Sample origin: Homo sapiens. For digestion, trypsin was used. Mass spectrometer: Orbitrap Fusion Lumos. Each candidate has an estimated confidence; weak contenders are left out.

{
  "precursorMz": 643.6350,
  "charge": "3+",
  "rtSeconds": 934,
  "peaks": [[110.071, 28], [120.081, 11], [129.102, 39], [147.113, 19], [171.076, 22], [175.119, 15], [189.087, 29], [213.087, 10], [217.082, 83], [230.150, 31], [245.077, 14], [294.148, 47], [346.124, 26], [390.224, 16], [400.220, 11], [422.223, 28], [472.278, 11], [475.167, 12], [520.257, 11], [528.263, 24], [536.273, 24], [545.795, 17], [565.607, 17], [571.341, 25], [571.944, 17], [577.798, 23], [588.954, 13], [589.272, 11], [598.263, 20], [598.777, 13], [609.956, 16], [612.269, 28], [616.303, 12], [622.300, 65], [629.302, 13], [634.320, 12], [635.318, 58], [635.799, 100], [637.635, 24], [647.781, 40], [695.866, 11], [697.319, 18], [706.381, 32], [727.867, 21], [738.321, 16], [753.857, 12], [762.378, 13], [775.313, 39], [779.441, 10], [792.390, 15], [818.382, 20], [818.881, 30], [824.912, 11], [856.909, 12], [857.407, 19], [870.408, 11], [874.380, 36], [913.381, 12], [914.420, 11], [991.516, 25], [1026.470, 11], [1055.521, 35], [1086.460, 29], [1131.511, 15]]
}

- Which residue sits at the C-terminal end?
  K, that is, lysine.

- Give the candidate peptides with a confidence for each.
  TDEEGKDVPDHAVLEM(ox)K
Certainty: 99%

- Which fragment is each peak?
  110.07 = imm H, 129.10 = y1-H2O, 147.11 = y1, 189.09 = a2, 213.09 = PD internal, 217.08 = b2, 230.15 = y2-CH4SO, 245.08 = DE internal, 294.15 = y2, 346.12 = b3, 390.22 = y7-CH4SO 2+, 400.22 = GKDV internal, 422.22 = y7 2+, 472.28 = y4-CH4SO, 475.17 = b4, 528.26 = y9 2+, 536.27 = y4, 545.80 = y10-CH4SO 2+, 571.34 = y5-CH4SO, 577.80 = y10 2+, 609.96 = y16 3+, 612.27 = b11 2+, 635.32 = y11 2+, 637.64 = precursor-H2O 3+, 647.78 = b12 2+, 695.87 = y13-CH4SO 2+, 697.32 = b13 2+, 706.38 = y6, 727.87 = y13 2+, 753.86 = b14 2+, 775.31 = b7, 779.44 = y7-CH4SO, 792.39 = y14 2+, 818.38 = b15 2+, 818.88 = b15 2+ isotope, 824.91 = y15-CH4SO 2+, 856.91 = y15 2+, 857.41 = y15 2+ isotope, 874.38 = b8, 914.42 = y16 2+, 991.52 = y9-CH4SO, 1055.52 = y9, 1086.46 = b10
Apparently also in the isolation window: RSTSSFSC(cam)LSR (2+), giving 175.12 = y1, 622.30 = y5, 913.38 = b8, 1026.47 = b9, 1131.51 = y10